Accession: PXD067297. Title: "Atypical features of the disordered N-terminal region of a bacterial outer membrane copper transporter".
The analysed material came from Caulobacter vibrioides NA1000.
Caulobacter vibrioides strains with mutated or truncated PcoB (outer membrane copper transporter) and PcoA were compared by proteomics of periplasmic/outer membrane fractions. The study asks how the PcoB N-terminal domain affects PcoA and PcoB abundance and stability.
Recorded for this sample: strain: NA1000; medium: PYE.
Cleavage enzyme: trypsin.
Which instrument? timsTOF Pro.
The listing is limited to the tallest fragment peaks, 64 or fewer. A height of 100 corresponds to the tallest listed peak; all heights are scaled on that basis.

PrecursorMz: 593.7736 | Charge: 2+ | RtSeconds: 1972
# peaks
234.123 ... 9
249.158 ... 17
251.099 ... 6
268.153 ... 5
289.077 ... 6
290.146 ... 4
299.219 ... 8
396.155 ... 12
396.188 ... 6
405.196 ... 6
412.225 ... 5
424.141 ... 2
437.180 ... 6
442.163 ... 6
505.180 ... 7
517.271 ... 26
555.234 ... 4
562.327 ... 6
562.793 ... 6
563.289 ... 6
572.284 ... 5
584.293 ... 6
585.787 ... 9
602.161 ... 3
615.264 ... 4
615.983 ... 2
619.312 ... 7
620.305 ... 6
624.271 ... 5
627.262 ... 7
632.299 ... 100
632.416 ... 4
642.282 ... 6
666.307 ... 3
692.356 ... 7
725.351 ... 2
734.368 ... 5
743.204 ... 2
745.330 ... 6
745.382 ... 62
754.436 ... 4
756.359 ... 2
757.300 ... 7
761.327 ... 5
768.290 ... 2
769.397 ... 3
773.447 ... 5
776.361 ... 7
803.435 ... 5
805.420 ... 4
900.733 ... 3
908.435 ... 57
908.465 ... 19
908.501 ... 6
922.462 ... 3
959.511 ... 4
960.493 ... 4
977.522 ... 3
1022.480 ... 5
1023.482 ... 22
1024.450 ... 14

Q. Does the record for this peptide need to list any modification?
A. No, nothing to report.

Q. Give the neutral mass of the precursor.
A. In daltons, 1185.533, from (m/z − 1.00728) × 2.

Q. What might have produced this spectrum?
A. YDYLDLNDR
Assignment confidence: 99%

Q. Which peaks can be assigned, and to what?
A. 251.099 a2; 290.146 y2; 442.163 b3; 517.271 y4; 555.234 b4; 615.264 y5-NH3; 632.299 y5; 745.382 y6; 908.435 y7; 1023.482 y8

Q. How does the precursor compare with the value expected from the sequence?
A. Calculation gives m/z 593.7724, hence an error of +2.0 ppm.

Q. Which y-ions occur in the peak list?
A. y2, y4, y5, y6, y7 and y8.